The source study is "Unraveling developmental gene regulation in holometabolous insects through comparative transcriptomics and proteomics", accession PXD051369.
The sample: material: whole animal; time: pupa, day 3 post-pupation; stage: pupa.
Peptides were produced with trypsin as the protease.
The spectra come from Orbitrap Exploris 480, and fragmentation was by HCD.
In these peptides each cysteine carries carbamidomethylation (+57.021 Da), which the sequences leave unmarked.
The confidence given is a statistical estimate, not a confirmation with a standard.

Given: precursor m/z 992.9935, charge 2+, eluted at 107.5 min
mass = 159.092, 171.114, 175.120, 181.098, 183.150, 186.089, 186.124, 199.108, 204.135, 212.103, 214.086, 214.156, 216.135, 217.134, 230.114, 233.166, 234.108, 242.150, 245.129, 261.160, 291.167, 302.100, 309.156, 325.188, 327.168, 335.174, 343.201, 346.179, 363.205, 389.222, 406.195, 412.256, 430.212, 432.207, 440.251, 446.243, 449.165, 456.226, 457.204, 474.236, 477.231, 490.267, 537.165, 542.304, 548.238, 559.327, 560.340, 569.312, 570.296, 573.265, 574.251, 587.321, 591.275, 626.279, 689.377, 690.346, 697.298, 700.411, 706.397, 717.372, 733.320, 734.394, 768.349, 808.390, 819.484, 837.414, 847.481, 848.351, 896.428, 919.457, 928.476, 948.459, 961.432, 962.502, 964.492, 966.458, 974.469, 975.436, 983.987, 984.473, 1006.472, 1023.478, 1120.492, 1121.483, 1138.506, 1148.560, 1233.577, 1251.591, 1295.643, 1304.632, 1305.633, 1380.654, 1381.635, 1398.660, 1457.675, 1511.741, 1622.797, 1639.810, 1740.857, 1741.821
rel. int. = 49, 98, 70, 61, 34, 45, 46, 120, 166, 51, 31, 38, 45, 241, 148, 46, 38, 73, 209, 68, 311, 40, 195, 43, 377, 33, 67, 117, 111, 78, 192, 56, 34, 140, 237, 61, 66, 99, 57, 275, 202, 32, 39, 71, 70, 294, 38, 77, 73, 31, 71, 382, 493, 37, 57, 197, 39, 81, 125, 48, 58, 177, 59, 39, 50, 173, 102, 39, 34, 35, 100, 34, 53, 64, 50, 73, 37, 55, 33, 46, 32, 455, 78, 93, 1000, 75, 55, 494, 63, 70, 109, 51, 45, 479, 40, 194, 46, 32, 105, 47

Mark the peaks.
y2 +GK at 204.135 | y3 +S at 291.167 | y4 +D at 406.195 | y5 +A at 477.231 | y6 +N at 591.275 | y7 +V at 690.346 | y8 +F at 837.414 | y9 +E at 966.458 | y10 +G at 1023.478 | y11 +N[+0.9840] at 1138.506 | y12 +I at 1251.591 | y13 +F at 1398.660 | y14 +L at 1511.741 | y15 +Q at 1639.810 | y16 +T at 1740.857 | y17++ +P at 919.457 | b2 +FP at 245.129 | b3 +T at 346.179 | b4 +Q at 474.236 | b5 +L at 587.321 | b6 +F at 734.394 | b7 +I at 847.481 | b8 +N[+0.9840] at 962.502 | b10 +GE at 1148.560 | b11 +F at 1295.643 | y2-H2O at 186.124 | y6-H2O at 573.265 | y6-NH3 at 574.251 | y11-H2O at 1120.492 | y11-NH3 at 1121.483 | y12-H2O at 1233.577 | y13-H2O at 1380.654 | y13-NH3 at 1381.635 | b4-H2O at 456.226 | b5-H2O at 569.312 | b5-NH3 at 570.296 | a2 at 217.134 | a4 at 446.243 | a5 at 559.327 | a6 at 706.397 | a7 at 819.484 | precursor-H2O++ at 983.987 | precursor-NH3++ at 984.473 | internal PT-CO at 171.114 | internal PT-H2O at 181.098 | internal NA at 186.089 | internal PT at 199.108 | internal TQ-H2O at 212.103 | internal QL-CO at 214.156 | internal TQ at 230.114 | internal LF-CO at 233.166 | internal QL at 242.150 | internal LF at 261.160 | internal N[+0.9840]GE at 302.100 | internal PTQ-H2O at 309.156 | internal TQL-H2O at 325.188 | internal PTQ at 327.168 | internal TQL at 343.201 | internal QLF at 389.222 | internal PTQL at 440.251 | internal N[+0.9840]GEF at 449.165 | internal TQLF at 490.267

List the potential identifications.
1) FPTQLFIN[+0.9840]GEFVNADSGK: probable

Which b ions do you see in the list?
b2, b3, b4, b5, b6, b7, b8, b10 and b11.

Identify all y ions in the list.
y2, y3, y4, y5, y6, y7, y8, y9, y10, y11, y12, y13, y14, y15, y16 and y17.

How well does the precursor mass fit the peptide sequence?
The calculated m/z comes out at 992.9862, for an error of +7.4 ppm.

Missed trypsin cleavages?
The peptide contains none.